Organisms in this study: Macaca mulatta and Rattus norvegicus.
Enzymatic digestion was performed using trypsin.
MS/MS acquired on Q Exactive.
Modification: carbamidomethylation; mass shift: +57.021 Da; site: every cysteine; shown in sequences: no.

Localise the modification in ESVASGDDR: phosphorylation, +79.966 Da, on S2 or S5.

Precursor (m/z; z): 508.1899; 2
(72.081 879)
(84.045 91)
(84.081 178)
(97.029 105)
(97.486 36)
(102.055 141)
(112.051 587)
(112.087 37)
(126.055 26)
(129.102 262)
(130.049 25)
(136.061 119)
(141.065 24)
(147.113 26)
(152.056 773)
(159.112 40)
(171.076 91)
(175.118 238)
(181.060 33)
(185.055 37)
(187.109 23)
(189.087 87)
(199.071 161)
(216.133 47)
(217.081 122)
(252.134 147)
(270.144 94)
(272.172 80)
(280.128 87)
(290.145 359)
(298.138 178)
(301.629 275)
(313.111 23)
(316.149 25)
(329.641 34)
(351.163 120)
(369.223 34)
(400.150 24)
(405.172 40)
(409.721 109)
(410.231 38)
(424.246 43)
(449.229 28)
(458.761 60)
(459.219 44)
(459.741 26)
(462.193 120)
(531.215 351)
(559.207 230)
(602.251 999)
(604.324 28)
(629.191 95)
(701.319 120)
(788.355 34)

Modified at S5: ESVAS[+79.9663]GDDR. b2+ at 217.081, b3+ at 316.149 and y5+ at 629.191 can be explained by S5 but not by S2.

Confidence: almost certain
Peak labels: 602.251 [y6-H3PO4+]; 72.081 [imm V]; 290.145 [y2+]; 531.215 [y5-H3PO4+]; 301.629 [y6-H3PO4++]; 175.118 [y1+]; 298.138 [b3-H2O+]; 199.071 [b2-H2O+]; 102.055 [a1+]; 217.081 [b2+]; 351.163 [y7-H3PO4++]; 462.193 [y4+]; 701.319 [y7-H3PO4+]; 629.191 [y5+]; 84.045 [imm E-H2O]; 189.087 [a2+]; 159.112 [SV-CO internal]; 405.172 [y3+]; 112.087 [imm R-NH3]; 788.355 [y8-H3PO4+]; 316.149 [b3+]; 400.150 [y7++]; 187.109 [SV internal]